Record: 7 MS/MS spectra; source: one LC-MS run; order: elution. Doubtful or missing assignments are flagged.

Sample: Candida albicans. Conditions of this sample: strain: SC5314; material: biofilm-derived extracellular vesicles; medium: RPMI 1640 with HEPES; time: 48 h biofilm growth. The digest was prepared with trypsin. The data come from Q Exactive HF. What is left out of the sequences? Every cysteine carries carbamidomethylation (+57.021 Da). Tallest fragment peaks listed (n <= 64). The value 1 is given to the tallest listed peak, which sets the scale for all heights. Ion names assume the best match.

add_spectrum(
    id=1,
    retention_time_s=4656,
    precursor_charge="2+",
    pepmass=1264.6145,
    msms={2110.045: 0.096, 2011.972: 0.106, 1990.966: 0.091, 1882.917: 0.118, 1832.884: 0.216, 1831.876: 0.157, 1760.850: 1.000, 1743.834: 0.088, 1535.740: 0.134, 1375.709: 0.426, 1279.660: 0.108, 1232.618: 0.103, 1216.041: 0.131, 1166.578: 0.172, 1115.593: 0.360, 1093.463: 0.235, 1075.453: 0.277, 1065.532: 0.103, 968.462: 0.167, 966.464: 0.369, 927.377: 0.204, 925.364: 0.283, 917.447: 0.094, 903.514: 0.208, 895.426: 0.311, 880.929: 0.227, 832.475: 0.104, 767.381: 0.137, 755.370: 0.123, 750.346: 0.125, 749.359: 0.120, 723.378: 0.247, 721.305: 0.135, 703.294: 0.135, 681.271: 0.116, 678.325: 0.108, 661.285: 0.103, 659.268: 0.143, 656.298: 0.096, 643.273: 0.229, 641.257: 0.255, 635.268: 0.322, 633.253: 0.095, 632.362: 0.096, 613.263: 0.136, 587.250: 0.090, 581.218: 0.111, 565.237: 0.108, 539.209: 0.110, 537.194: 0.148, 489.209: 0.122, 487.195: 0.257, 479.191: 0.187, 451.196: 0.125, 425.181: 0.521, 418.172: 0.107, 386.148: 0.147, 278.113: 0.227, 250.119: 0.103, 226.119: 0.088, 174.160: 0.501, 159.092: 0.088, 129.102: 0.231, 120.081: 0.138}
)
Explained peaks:
- y6, 632.362
- y8 +SL, 832.475
- y9 +A, 903.514
- y11 +PD, 1115.593
- y13 +PY, 1375.709
- y14 +C, 1535.740
- y16 +PQ, 1760.850
- y16++, 880.929
- y17 +A, 1831.876
- b2 +NY, 278.113
- b3 +F, 425.181
- y1-H2O, 129.102
- y16-NH3, 1743.834
- b6-H2O, 678.325
- b7-H2O, 749.359
- b7-NH3, 750.346
- a2, 250.119
- int. PQC, 386.148
- imm F, 120.081
- y17 isotope, 1832.884
Possible peptides:
#1 NYFLSAAPQCPYPDASLGDLLSK isolated at M+1 (prob. 0.90)

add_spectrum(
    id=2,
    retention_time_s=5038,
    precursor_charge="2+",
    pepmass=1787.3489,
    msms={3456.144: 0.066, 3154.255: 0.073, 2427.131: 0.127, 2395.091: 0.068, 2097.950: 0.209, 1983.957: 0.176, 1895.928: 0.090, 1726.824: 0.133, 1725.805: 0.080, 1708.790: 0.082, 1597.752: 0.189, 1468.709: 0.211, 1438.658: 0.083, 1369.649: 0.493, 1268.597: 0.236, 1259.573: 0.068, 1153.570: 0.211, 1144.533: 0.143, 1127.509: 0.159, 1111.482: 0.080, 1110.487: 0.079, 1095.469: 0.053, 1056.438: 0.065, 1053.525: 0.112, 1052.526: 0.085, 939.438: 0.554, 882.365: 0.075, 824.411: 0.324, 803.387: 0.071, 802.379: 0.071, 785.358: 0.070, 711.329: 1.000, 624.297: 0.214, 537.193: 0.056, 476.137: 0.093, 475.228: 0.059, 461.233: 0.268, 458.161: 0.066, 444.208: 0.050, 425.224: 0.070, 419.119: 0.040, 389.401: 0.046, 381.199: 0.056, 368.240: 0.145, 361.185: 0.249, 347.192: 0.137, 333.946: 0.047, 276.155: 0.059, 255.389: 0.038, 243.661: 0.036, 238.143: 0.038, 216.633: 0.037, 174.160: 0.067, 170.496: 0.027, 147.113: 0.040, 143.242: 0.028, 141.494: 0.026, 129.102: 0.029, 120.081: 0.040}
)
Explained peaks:
- y1 +K, 147.113
- y2 +E, 276.155
- y3 +A, 347.192
- y4 +N, 461.233
- y5 +Y, 624.297
- y6 +S, 711.329
- y7 +I, 824.411
- y8 +D, 939.438
- y9 +I, 1052.526
- y10 +T, 1153.570
- y11 +D, 1268.597
- y12 +T, 1369.649
- y13 +V, 1468.709
- y14 +E, 1597.752
- y15 +Q, 1725.805
- y17 +GL, 1895.928
- y22, 2427.131
- b3 +VFN, 361.185
- b7, 802.379
- b10 +DNI, 1144.533
- b11 +D, 1259.573
- y1-H2O, 129.102
- y4-NH3, 444.208
- y15-NH3, 1708.790
- b7-NH3, 785.358
- b10-NH3, 1127.509
- int. NNND, 458.161
- int. FNVN, 475.228
- imm F, 120.081
- b7 isotope, 803.387
- y9 isotope, 1053.525
Possible peptides:
#1 VFNVNNNDNIDTIDSGLQEVTDTIDISYNAEK isolated at M+3 (prob. 0.99)

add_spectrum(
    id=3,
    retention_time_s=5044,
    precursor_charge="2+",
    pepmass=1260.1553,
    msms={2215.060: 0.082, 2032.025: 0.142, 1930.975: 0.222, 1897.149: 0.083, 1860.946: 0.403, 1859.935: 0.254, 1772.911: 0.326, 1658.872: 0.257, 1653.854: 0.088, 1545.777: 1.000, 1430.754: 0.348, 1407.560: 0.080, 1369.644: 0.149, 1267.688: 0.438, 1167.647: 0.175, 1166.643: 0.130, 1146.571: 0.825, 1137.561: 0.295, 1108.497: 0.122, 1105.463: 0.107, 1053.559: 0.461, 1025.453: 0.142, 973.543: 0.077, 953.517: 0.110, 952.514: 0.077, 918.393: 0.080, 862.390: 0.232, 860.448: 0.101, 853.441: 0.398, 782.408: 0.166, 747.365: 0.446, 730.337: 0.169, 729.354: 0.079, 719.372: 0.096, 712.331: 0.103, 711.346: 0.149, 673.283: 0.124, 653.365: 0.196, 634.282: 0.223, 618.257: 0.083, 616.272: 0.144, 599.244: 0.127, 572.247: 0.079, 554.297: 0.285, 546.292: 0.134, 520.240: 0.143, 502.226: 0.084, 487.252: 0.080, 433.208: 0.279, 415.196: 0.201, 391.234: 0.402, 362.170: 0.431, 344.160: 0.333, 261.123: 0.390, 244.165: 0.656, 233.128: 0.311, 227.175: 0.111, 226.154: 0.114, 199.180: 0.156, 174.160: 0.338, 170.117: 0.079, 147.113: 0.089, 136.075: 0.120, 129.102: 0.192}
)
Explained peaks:
- y1 +K, 147.113
- y2 +P, 244.165
- y3 +F, 391.234
- y4 +Y, 554.297
- y5 +V, 653.365
- y6 +E, 782.408
- y7 +A, 853.441
- y8 +V, 952.514
- y9 +T, 1053.559
- y10 +I, 1166.643
- y11 +T, 1267.688
- y12 +Y, 1430.754
- y13 +D, 1545.777
- y14 +I, 1658.872
- y15 +N, 1772.911
- y16 +S, 1859.935
- y17 +A, 1930.975
- y18 +T, 2032.025
- y20++ +PY, 1146.571
- b2 +LI, 227.175
- b8, 860.448
- b9 +I, 973.543
- y1-H2O, 129.102
- y2-H2O, 226.154
- y20-H2O++, 1137.561
- a2, 199.180
- int. PY-CO, 233.128
- int. PY, 261.123
- int. PYT-H2O, 344.160
- int. PYT, 362.170
- int. PYTA, 433.208
- int. PYTAS, 520.240
- int. PYTASN, 634.282
- imm Y, 136.075
- y8 isotope, 953.517
- y10 isotope, 1167.647
- y16 isotope, 1860.946
Possible peptides:
#1 LIPYTASNIDYTITVAEVYFPK isolated at M+1 (prob. 0.99)

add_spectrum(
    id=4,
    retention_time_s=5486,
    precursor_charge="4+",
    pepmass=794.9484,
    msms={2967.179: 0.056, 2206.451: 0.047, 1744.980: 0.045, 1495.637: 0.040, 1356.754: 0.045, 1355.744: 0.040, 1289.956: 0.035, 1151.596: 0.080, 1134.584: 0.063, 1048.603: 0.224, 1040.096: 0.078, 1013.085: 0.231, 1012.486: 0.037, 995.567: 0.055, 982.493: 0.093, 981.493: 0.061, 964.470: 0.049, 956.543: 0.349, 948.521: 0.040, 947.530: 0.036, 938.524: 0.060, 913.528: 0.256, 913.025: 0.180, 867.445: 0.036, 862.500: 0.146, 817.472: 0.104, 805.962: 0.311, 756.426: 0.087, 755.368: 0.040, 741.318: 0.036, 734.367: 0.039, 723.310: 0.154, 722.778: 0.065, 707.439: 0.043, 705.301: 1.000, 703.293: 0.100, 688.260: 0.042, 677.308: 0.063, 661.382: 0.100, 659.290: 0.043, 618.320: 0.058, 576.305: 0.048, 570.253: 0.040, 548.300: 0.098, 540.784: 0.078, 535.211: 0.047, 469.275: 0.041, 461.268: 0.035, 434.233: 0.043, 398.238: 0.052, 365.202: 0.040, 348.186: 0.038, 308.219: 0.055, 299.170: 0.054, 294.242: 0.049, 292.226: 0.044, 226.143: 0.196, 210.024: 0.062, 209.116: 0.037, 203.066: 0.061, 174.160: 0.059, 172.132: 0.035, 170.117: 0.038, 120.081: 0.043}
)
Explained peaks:
- y3 +NSK, 348.186
- y4 +L, 461.268
- y5 +S, 548.300
- y6 +I, 661.382
- y8 +GV, 817.472
- y13, 1355.744
- y14++ +R, 756.426
- y15++ +V, 805.962
- y16++ +L, 862.500
- y17++ +T, 913.025
- y18++ +S, 956.543
- y19++ +L, 1013.085
- y20++ +A, 1048.603
- b2 +SD, 203.066
- b6, 570.253
- b9 +LAL, 867.445
- b10 +N, 981.493
- b12 +VA, 1151.596
- y18-H2O++, 947.530
- y20-NH3++, 1040.096
- b10-NH3, 964.470
- b12-NH3, 1134.584
- int. ALN, 299.170
- int. ALNV, 398.238
- y17++ isotope, 913.528
- b10 isotope, 982.493
- y13 isotope, 1356.754
Possible peptides:
#1 SDNGPVLALNVALSTLVRPVINN[Deamidated]GVISLNSK isolated at M+1 (prob. 0.80)
#2 SDNGPVLALNVALSTLVRPVIN[Deamidated]NGVISLNSK isolated at M+1 (prob. 0.10)

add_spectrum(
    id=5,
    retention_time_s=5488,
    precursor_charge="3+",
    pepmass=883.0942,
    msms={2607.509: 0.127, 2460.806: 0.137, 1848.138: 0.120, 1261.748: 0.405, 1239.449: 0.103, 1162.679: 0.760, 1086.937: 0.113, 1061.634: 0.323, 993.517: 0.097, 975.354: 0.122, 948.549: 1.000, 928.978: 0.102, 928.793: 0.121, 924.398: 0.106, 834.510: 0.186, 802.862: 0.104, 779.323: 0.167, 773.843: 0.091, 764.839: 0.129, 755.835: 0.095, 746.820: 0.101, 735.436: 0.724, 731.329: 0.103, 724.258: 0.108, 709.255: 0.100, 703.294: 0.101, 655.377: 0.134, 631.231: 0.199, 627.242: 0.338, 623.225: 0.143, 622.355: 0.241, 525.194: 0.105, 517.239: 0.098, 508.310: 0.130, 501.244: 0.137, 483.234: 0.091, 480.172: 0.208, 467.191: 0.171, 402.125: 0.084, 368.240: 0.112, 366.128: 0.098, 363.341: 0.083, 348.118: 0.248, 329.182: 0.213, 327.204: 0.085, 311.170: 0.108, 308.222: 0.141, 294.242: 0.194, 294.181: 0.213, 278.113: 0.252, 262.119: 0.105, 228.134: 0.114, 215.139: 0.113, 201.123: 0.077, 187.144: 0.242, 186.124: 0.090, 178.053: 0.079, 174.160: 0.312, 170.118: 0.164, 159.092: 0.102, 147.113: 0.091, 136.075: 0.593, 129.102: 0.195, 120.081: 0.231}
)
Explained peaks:
- y1 +K, 147.113
- y2 +F, 294.181
- y4 +TI, 508.310
- y5 +N, 622.355
- y6 +L, 735.436
- y7 +V, 834.510
- y8 +N, 948.549
- y9 +L, 1061.634
- y10 +T, 1162.679
- y11 +V, 1261.748
- b3 +DSY, 366.128
- b4 +N, 480.172
- b5 +F, 627.242
- y1-H2O, 129.102
- b3-H2O, 348.118
- b11-H2O, 1239.449
- int. TL-CO, 187.144
- int. VT, 201.123
- int. TL, 215.139
- int. QV, 228.134
- int. NF, 262.119
- int. YN, 278.113
- int. TQV-H2O, 311.170
- int. LNV, 327.204
- int. TQV, 329.182
- int. N[Deamidated]GDN, 402.125
- imm F, 120.081
- imm Y, 136.075
Possible peptides:
#1 DSYNFQN[Deamidated]GDNTQVTLNVLNTIFK isolated at M+1 (prob. 0.70)
#2 DSYNFQNGDN[Deamidated]TQVTLNVLNTIFK isolated at M+1 (prob. 0.15)

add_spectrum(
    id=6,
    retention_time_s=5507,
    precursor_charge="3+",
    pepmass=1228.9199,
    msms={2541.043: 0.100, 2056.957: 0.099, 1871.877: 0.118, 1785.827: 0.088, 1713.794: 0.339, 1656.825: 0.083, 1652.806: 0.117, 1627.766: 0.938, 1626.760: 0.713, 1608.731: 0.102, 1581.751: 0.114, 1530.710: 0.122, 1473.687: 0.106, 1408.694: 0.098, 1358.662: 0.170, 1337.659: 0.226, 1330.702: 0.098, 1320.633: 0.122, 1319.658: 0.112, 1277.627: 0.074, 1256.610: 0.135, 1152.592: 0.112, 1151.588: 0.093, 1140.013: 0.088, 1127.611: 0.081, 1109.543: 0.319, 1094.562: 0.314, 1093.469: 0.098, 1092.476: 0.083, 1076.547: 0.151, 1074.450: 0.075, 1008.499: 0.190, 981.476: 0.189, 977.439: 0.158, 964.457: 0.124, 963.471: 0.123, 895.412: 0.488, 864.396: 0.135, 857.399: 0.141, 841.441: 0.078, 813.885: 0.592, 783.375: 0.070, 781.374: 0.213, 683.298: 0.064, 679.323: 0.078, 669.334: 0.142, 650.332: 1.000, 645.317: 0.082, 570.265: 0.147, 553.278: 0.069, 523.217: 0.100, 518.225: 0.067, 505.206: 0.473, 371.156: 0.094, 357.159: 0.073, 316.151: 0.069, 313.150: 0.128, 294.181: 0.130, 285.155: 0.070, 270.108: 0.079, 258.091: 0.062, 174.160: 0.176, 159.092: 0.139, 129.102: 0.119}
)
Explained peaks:
- y2 +FK, 294.181
- y4 +CV, 553.278
- y5 +P, 650.332
- y6 +M, 781.374
- y7 +N, 895.412
- y8 +L, 1008.499
- y9 +T, 1109.543
- y10 +F, 1256.610
- y14, 1626.760
- y14++, 813.885
- y15 +S, 1713.794
- y15++, 857.399
- y17 +SA, 1871.877
- b4, 313.150
- b10, 981.476
- b11 +L, 1094.562
- b12 +G, 1151.588
- b13 +W, 1337.659
- b16 +SLD, 1652.806
- y1-H2O, 129.102
- y30-H2O++, 1627.766
- b9-H2O, 864.396
- b10-H2O, 963.471
- b10-NH3, 964.457
- b11-H2O, 1076.547
- b13-H2O, 1319.658
- b13-NH3, 1320.633
- a4, 285.155
- int. PC, 258.091
- int. PGD, 270.108
- int. SLD, 316.151
- int. PCV, 357.159
- int. PGDT, 371.156
- int. PGDTF, 518.225
- int. PTWNA, 570.265
- int. PTWNAV, 669.334
- imm W, 159.092
- b12 isotope, 1152.592
Possible peptides:
#1 GPGTPTWNAVLGWSLDGTSASPGDTFTLNMPCVFK isolated at M+3 (prob. 0.99)

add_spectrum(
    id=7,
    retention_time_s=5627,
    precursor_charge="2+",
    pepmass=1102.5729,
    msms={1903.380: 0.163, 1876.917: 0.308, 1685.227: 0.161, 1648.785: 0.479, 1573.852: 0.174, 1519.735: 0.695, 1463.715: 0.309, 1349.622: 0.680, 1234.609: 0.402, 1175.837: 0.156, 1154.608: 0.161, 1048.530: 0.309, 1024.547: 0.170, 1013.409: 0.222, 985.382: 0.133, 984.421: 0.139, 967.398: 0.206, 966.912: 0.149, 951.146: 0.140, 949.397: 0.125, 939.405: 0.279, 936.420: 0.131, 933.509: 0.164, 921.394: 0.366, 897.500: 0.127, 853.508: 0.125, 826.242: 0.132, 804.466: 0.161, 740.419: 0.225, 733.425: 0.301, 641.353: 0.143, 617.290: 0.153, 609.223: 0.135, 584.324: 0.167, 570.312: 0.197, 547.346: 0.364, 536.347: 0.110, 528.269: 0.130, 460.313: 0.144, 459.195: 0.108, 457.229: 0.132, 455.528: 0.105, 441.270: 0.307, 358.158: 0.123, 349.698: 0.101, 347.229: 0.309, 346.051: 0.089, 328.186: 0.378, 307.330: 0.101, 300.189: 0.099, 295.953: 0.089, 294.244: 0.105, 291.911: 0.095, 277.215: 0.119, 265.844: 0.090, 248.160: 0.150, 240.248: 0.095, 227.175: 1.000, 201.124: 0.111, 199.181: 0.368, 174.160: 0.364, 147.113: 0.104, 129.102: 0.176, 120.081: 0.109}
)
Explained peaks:
- y1 +K, 147.113
- y2 +T, 248.160
- y3 +V, 347.229
- y4 +I, 460.313
- y5 +S, 547.346
- y6 +W, 733.425
- y7 +A, 804.466
- y8 +E, 933.509
- y9 +D, 1048.530
- y10 +W, 1234.609
- y13 +GLD, 1519.735
- y14 +E, 1648.785
- b2 +IL, 227.175
- b4 +VD, 441.270
- b7 +LEG, 740.419
- b8 +L, 853.508
- b10 +DW, 1154.608
- y1-H2O, 129.102
- b5-H2O, 536.347
- a2, 199.181
- int. SI, 201.124
- int. SIV, 300.189
- int. LVD, 328.186
- int. DLE, 358.158
- int. VDLE, 457.229
Possible peptides:
#1 ILVDLEGLDWDEAWSIVTK isolated at M+2 (prob. 0.99)